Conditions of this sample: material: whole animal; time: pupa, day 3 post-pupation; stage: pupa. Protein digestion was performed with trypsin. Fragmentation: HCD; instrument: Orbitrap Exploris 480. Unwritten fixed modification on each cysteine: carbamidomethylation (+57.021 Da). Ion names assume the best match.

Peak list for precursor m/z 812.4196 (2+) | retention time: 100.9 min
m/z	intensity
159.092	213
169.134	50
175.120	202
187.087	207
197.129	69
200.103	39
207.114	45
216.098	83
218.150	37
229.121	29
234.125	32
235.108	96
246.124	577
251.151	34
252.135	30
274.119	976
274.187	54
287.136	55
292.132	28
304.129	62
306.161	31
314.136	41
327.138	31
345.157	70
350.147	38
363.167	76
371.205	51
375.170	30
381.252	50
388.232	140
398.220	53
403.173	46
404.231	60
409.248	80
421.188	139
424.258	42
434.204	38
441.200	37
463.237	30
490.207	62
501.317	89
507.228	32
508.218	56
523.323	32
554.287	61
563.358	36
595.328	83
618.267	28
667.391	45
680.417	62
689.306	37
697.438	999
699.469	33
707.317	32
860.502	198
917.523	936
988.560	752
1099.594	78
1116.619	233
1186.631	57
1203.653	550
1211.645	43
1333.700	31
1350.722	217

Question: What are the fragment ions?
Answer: 159.092 imm W, 169.134 int. PV-CO, 175.120 y1, 197.129 int. PV, 200.103 int. QA, 207.114 int. FS-CO, 216.098 int. SQ, 235.108 int. FS, 246.124 a2, 274.119 b2, 274.187 y2, 287.136 int. SQA, 292.132 int. AGY, 345.157 int. FSQ-H2O, 363.167 int. FSQ, 371.205 y3-NH3, 388.232 y3, 421.188 b3, 424.258 int. PVIN, 434.204 int. FSQA, 490.207 b4-H2O, 501.317 y4, 508.218 b4, 523.323 int. PVINV, 618.267 b5-H2O, 680.417 y6-NH3, 689.306 b6-H2O, 697.438 y6, 707.317 b6, 860.502 y7, 917.523 y8, 988.560 y9, 1099.594 y10-NH3, 1116.619 y10, 1186.631 y11-NH3, 1203.653 y11, 1333.700 y12-NH3, 1350.722 y12

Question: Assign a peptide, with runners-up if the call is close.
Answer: SWFSQAGYPVINVR, 99%

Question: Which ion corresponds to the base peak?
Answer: The identity of the m/z 697.438 peak is y6: the last 6 residues (PVINVR), charge 1+.

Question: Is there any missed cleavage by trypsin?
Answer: There are none.

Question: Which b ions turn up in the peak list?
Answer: b2, b3, b4 and b6.